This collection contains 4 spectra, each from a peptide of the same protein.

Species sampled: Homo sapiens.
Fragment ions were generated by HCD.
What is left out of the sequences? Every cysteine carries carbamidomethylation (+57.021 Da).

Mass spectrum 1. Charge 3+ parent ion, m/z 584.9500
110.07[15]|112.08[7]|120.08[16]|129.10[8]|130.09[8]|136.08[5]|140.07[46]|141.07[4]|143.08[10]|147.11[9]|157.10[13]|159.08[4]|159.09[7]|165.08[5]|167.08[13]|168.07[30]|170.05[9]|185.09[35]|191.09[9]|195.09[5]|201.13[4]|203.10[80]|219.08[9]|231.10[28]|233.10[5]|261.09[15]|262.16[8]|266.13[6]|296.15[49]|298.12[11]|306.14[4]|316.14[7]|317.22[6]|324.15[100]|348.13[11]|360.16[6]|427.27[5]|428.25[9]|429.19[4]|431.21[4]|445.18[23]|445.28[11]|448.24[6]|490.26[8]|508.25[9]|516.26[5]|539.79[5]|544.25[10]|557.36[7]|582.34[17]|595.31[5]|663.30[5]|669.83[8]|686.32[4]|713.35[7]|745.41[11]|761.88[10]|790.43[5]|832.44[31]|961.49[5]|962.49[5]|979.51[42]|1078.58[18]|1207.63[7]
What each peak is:
y1 147.11
y3 317.22
y4 445.28
y5 582.34
y6 745.41
y7 832.44
y8 979.51
y8 2+ 490.26
y9 1078.58
y9 2+ 539.79
y10 1207.63
y11 2+ 669.83
y12 2+ 713.35
y13 2+ 761.88
y13 3+ 508.25
b2 231.10
y1-H2O 129.10
y1-NH3 130.09
y4-H2O 427.27
y4-NH3 428.25
y8-NH3 962.49
y10-H2O 2+ 595.31
a2 203.10
internal-PS-CO 157.10
internal-PS-H2O 167.08
internal-PS 185.09
internal-SM-CO 191.09
internal-SM 219.08
internal-ME-CO 233.10
internal-ME 261.09
internal-HQ 266.13
internal-PSM-H2O 298.12
internal-PSM 316.14
internal-SME 348.13
internal-MEV 360.16
internal-EPSM 445.18
internal-PSMEV 544.25
imm H 110.07
imm F 120.08
imm Y 136.08
Candidates, best first:
1) TEPSMEVFSYHQGLK - 0.99

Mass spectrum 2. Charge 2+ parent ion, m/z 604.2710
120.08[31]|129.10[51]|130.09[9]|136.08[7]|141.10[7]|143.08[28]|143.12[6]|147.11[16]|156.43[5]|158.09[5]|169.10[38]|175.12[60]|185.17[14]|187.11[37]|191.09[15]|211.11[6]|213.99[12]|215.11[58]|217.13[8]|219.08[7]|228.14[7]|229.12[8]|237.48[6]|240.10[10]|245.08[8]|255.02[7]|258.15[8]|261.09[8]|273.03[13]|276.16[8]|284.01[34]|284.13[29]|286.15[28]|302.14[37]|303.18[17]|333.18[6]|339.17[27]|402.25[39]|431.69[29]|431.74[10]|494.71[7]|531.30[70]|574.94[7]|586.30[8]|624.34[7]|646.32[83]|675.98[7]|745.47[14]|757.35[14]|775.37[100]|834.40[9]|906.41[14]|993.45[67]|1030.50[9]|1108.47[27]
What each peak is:
y1 175.12
y2 303.18
y3 402.25
y4 531.30
y5 646.32
y6 775.37
y7 906.41
y8 993.45
y9 1108.47
b2 215.11
b3 302.14
y1-NH3 158.09
y2-NH3 286.15
y6-H2O 757.35
b3-H2O 284.13
a2 187.11
internal-SM-CO 191.09
internal-EV-H2O 211.11
internal-SM 219.08
internal-VQ 228.14
internal-EV 229.12
internal-ED 245.08
internal-ME 261.09
Candidates, best first:
1) VDSMEDEVQR - 0.99

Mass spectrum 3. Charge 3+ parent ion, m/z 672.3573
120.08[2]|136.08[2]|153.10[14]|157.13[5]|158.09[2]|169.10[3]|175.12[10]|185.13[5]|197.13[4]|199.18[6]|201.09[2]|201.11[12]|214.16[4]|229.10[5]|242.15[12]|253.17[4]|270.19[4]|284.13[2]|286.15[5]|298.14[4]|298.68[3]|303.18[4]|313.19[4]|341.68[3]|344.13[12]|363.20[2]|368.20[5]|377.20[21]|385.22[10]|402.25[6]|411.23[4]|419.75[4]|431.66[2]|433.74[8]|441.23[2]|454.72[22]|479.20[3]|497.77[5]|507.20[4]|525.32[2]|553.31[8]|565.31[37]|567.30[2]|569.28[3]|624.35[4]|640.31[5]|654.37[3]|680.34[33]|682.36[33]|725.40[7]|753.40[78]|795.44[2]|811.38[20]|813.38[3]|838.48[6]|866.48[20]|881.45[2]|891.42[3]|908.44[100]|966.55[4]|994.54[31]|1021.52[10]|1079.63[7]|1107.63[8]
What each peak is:
y1 175.12
y2 303.18
y3 402.25
y4 565.31
y5 680.34
y6 811.38
y7 908.44
y7 2+ 454.72
y8 1021.52
b2 270.19
b3 385.22
b5 553.31
b6 682.36
b6 2+ 341.68
b7 753.40
b7 2+ 377.20
b8 866.48
b8 2+ 433.74
b9 994.54
b9 2+ 497.77
b10 1107.63
y1-NH3 158.09
y2-NH3 286.15
y7-NH3 891.42
b2-NH3 253.17
b3-NH3 368.20
a5 525.32
a6 654.37
a7 725.40
a9 966.55
a10 1079.63
internal-AL-CO 157.13
internal-PA 169.10
internal-AL 185.13
internal-AE 201.09
internal-PM-CO 201.11
internal-LQ-CO 214.16
internal-PM 229.10
internal-LQ 242.15
internal-DPA 284.13
internal-PAE 298.14
internal-ALQ 313.19
internal-PMD 344.13
internal-PMDY 507.20
imm Y 136.08
Candidates, best first:
1) LRDPAEALQLPMDYVQR - 0.99

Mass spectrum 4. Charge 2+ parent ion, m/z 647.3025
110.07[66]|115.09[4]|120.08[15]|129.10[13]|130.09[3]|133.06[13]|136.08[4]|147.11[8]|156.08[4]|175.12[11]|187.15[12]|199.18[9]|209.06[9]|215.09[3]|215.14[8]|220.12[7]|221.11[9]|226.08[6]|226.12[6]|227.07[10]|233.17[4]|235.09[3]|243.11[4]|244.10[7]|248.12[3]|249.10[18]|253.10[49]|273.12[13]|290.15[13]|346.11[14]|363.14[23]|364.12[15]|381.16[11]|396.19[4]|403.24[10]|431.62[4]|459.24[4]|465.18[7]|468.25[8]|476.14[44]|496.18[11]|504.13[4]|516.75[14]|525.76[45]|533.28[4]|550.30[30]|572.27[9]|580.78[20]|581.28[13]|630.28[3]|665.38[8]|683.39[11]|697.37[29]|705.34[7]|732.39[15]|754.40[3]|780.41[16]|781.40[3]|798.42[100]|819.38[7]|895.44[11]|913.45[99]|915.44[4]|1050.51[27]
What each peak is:
y2 290.15
y3 403.24
y4 550.30
y5 697.37
y6 798.42
y7 913.45
y8 1050.51
y8 2+ 525.76
b2 244.10
b3 381.16
b4 496.18
b9 2+ 580.78
y2-NH3 273.12
y4-NH3 533.28
y6-H2O 780.41
y6-NH3 781.40
y7-H2O 895.44
y8-H2O 2+ 516.75
y9-NH3 2+ 581.28
b2-H2O 226.08
b2-NH3 227.07
b3-H2O 363.14
b9-NH3 2+ 572.27
internal-HD 253.10
internal-TFF 396.19
imm H 110.07
imm F 120.08
Candidates, best first:
1) DQHDTFFLRD - 0.99

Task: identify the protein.
Phenylalanine--tRNA ligase alpha subunit (FARSA, Q9Y285).

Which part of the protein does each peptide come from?
VDSMEDEVQR (129-138), DQHDTFFLRD (272-281), LRDPAEALQLPMDYVQR (279-295), TEPSMEVFSYHQGLK (413-427).

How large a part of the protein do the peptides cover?
covered=49; length=508 residues; coverage=10%